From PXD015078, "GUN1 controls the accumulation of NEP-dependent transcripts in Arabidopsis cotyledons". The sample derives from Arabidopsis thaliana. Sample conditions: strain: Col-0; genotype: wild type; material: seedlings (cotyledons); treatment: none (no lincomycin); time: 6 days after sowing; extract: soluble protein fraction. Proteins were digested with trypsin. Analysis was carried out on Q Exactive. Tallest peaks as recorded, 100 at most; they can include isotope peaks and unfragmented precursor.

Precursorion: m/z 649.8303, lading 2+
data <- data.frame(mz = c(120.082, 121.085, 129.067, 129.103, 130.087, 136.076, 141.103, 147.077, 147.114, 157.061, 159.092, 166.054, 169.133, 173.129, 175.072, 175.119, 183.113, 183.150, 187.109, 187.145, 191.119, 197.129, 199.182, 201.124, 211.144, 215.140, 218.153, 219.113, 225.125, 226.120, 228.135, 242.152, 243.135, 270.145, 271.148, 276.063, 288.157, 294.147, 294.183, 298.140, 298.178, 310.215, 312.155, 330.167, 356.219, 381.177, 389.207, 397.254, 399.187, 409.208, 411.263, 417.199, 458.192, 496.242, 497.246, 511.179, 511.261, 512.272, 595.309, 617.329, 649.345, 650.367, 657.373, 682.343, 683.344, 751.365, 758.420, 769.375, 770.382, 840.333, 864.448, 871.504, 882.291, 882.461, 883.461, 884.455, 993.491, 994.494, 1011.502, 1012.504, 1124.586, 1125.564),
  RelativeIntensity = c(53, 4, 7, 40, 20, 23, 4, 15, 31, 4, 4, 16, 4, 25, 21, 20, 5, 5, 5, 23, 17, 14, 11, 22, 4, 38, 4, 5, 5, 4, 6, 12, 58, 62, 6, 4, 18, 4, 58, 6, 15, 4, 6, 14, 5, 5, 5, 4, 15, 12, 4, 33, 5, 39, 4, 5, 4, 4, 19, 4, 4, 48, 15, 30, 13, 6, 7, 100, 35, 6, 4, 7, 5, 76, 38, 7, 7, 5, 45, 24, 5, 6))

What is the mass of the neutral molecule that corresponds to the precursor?
It is 1297.646 Da, since (m/z − 1.00728) × 2 gives that value.

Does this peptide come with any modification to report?
Negative.

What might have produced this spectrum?
1. SSLEISSVSDFK (almost certain)

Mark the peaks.
| m/z | ion |
|---|---|
| 769.375 | y7 |
| 882.461 | y8 |
| 270.145 | b3-H2O |
| 243.135 | internal LE |
| 294.183 | y2 |
| 120.082 | immonium F |
| 1011.502 | y9 |
| 129.103 | y1-H2O |
| 496.242 | y4 |
| 883.461 | y8 M+1 |
| 215.140 | internal LE-CO |
| 770.382 | y7 M+1 |
| 417.199 | b4 |
| 147.114 | y1 |
| 682.343 | y6 |
| 173.129 | internal SL-CO |
| 1012.504 | y9 M+1 |
| 201.124 | internal SL |
| 175.072 | b2 |
| 130.087 | y1-NH3 |
| 595.309 | y5 |
| 288.157 | b3 |
| 399.187 | b4-H2O |
| 147.077 | a2 |
| 330.167 | internal SLE |
| 683.344 | y6 M+1 |
| 409.208 | y3 |
| 993.491 | y9-H2O |
| 271.148 | b3-H2O M+1 |
| 312.155 | internal SLE-H2O |
| 751.365 | y7-H2O |
| 1124.586 | y10 |
| 389.207 | a4 |
| 994.494 | y9-H2O M+1 |
| 225.125 | internal LE-H2O |
| 183.113 | internal SL-H2O |
| 356.219 | internal LEI |
| 187.109 | internal SV |
| 497.246 | y4 M+1 |
| 121.085 | immonium F M+1 |
| 864.448 | y8-H2O |
| 512.272 | b5-H2O |
| 157.061 | b2-H2O |

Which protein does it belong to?
(thale cress) hypothetical protein (AT9943_LOCUS11069, A0A7G2EQ97), residues 852 to 863 (other genes whose proteins hold it: 2).

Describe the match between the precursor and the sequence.
The calculated m/z is 649.8274, so the error is +4.5 ppm.

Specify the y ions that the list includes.
y1, y2, y3, y4, y5, y6, y7, y8, y9 and y10.

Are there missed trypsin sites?
There are none.